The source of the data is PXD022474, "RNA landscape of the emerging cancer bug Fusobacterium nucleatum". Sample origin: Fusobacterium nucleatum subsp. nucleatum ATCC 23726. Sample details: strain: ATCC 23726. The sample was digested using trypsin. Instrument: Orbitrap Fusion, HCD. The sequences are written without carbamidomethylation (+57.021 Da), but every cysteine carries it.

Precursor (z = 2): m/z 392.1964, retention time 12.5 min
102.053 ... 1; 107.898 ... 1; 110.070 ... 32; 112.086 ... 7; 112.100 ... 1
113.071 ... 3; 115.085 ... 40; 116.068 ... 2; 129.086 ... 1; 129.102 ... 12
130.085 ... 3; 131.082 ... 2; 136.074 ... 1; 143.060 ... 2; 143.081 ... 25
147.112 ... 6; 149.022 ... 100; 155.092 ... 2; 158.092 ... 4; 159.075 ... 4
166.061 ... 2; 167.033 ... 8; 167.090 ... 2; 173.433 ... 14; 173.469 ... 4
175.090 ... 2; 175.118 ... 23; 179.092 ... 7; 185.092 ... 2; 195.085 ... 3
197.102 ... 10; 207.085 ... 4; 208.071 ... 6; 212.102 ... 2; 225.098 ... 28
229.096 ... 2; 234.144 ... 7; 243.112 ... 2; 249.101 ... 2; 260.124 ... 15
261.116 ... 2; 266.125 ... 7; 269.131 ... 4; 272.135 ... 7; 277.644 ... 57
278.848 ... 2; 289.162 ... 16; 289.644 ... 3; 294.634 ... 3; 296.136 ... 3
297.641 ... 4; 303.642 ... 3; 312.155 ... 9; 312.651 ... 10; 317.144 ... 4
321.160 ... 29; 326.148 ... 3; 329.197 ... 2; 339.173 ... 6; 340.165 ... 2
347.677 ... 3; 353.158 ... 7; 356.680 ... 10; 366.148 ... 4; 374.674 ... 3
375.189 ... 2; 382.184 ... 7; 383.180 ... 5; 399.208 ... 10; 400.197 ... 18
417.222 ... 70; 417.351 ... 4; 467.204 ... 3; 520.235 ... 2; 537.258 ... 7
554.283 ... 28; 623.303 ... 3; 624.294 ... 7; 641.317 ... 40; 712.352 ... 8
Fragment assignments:
175.118	y1
289.162	y2
417.222	y3
554.283	y4
277.644	y4^2+
641.317	y5
321.160	y5^2+
712.352	y6
356.680	y6^2+
143.081	b2
158.092	y1-NH3
272.135	y2-NH3
400.197	y3-NH3
537.258	y4-NH3
269.131	y4-NH3^2+
623.303	y5-H2O
624.294	y5-NH3
312.155	y5-H2O^2+
312.651	y5-NH3^2+
347.677	y6-H2O^2+
212.102	b3-H2O
296.136	b6-H2O^2+
115.085	a2
131.082	int AS-CO
159.075	int AS
197.102	int SH-CO
225.098	int SH
266.125	int HQ
353.158	int SHQ
467.204	int SHQN
110.070	H immonium
112.086	R-NH3 immonium
Suggested sequence: AASHQNR, very high
Modifications: none; Calculated monoisotopic mass: 782.3783 Da; Precursor error: -0.1 ppm; Explained intensity: 64%; Bond coverage: 6 of 6; Source protein: Oxidoreductase, NAD-binding domain protein (wlbA, D5RFG6); Position in protein: 126-132; Organism: Fusobacterium nucleatum; Precursor neutral mass: 782.378 Da; Termini: one end was not made by the enzyme